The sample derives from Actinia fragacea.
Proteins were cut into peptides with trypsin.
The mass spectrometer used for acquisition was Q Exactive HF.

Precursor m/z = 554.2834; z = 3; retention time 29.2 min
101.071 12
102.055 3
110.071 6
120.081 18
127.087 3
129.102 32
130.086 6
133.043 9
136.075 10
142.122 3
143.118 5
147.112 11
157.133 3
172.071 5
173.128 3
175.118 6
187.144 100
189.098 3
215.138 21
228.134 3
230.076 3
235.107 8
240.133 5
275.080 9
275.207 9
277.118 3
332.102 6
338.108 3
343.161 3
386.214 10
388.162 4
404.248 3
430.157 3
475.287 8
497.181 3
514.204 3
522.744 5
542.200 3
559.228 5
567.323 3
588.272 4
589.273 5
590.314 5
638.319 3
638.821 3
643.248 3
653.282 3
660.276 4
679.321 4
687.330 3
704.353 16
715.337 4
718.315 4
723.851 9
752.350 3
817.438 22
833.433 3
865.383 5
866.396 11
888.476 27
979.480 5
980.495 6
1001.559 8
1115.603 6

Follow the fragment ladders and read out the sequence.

Given a precursor m/z of 554.2834 and a charge of 3+, the neutral mass equals 1659.828 Da.

y ions, from the C-terminus, starting at water plus a proton (19.018):
y1 147.112: +128.094 = K
y2 275.207: +128.095 = K
y3 404.248: +129.041 = E
y4 475.287: +71.039 = A
y5 590.314: +115.027 = D
y6 704.353: +114.039 = N
y7 817.438: +113.085 = L/I
y8 888.476: +71.038 = A
y9 1001.559: +113.083 = L/I
y10 1115.603: +114.044 = N
Delta mass, final y ion to intact peptide (MH+): 545.23 = unidentified residues

b series from the N-terminal end, starting value H+ (1.007):
b2 215.138: +214.131 = a mass that would fit L/I + T
b 660.276: +445.138 = unidentified residues

From b 215.138, y 1115.603 and the neutral mass: 331.10 = unidentified residues

What the steps support is (214.131 Da)(331.10 Da)NLALNDAEKK; they leave the rest open. Read L as L or I.

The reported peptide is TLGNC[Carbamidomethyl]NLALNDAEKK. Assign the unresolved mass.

TL accounts for the 214.131 gap (calc. 214.132).
GNC[Carbamidomethyl] accounts for the 331.10 gap (calc. 331.095).
The peptide's calculated mass is 1659.825 Da.

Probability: 99%
Fragment ions: y(1) at 147.112 | y(2) at 275.207 | y(3) at 404.248 | y(4) at 475.287 | y(5) at 590.314 | y(6) at 704.353 | y(7) at 817.438 | y(8) at 888.476 | y(9) at 1001.559 | y(10) at 1115.603 | y(11)(2+) at 638.319 | y(13)(2+) at 723.851 | b(2) at 215.138 | b(6) at 660.276 | y(1)-18 at 129.102 | y(1)-17 at 130.086 | y(6)-17 at 687.330 | y(13)-17(2+) at 715.337 | b(6)-17 at 643.248 | a(2) at 187.144 | int. GN at 172.071 | int. NL at 228.134 | int. ND at 230.076 | int. NC[Carbamidomethyl] at 275.080 | int. GNC[Carbamidomethyl] at 332.102 | int. LND at 343.161 | int. C[Carbamidomethyl]NL at 388.162 | int. NDAE at 430.157 | imm(E) at 102.055 | imm(C(cam)) at 133.043 | y(11)(2+) isotope at 638.821